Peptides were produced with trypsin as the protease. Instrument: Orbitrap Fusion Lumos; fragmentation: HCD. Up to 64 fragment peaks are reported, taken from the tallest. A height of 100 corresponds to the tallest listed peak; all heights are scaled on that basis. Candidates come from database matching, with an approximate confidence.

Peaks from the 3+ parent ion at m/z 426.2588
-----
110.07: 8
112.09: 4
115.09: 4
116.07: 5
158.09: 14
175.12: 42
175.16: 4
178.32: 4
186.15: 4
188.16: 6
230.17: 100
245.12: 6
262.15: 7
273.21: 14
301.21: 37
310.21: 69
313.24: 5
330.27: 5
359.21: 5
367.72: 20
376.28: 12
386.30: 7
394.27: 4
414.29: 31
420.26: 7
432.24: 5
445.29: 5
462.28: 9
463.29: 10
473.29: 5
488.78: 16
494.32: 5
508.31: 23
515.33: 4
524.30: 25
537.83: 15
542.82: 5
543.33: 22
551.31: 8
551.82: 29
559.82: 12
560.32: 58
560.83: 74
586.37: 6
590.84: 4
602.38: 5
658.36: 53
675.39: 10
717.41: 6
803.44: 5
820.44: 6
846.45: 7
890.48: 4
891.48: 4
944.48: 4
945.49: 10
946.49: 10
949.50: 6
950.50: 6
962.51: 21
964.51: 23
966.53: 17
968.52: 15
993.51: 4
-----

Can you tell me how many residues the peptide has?
Residue count: 7.

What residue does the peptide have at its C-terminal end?
R (arginine).

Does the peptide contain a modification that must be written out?
Yes (a TMT 6/10/11-plex tag on the N-terminus and a TMT 6/10/11-plex tag on K5).

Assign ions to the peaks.
175.12: y1 | 262.15: y2 | 310.21: y3 2+ | 367.72: y4 2+ | 432.24: y5 2+ | 488.78: y6 2+ | 301.21: b1 | 414.29: b2 | 543.33: b3 | 658.36: b4 | 508.31: b5 2+ | 158.09: y1-NH3 | 245.12: y2-NH3 | 602.38: y3-NH3 | 717.41: y4-NH3 | 359.21: y4-NH3 2+ | 846.45: y5-NH3 | 542.82: b6-H2O 2+ | 273.21: a1 | 386.30: a2 | 515.33: a3 | 420.26: p-H2O 3+ | 445.29: internal-K[TMT6plex]S | 473.29: internal-DK[TMT6plex] | 560.32: internal-DK[TMT6plex]S | 112.09: imm(R-NH3) | 230.17: tag ion

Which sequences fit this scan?
[TMT6plex]-AIEDK[TMT6plex]SR - confident

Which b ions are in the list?
b1, b2, b3, b4 and b5.